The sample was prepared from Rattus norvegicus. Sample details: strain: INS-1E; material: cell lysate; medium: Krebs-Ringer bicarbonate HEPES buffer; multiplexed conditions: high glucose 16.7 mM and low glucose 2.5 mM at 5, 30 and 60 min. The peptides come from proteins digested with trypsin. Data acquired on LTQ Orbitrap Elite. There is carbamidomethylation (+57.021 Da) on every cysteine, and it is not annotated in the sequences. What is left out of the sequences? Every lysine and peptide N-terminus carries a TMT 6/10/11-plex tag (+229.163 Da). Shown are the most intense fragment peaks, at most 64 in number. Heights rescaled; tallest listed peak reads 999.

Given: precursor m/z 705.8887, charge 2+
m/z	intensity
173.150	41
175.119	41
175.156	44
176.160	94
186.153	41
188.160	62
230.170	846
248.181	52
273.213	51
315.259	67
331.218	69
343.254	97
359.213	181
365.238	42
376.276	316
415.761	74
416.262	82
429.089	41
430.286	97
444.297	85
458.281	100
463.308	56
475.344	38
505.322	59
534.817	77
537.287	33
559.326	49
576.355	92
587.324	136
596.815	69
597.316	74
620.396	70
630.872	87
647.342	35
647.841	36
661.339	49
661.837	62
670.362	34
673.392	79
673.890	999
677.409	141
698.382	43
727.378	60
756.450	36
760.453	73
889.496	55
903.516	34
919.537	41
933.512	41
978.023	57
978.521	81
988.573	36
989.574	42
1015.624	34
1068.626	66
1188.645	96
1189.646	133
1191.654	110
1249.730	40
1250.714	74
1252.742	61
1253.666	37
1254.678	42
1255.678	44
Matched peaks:
mz,ion
376.276,y1
620.396,y3
359.213,b1
458.281,b2
587.324,b3
760.453,y5-CH4SO
889.496,y6-CH4SO
988.573,y7-CH4SO
670.362,b4-CH4SO
727.378,b5-CH4SO
331.218,a1
430.286,a2
559.326,a3
673.890,precursor-CH4SO++
230.170,cleaved tag
989.574,y7-CH4SO 13C
Candidate sequences:
1. EVEM(ox)GPFK - 99%
Modified residues: oxidation on M4
Elemental formula: C58[13C]8H105N11[15N]2O18S
Theoretical neutral mass: 1409.7630 Da
Precursor mass error: -0.1 ppm
Bond coverage: 5 of 7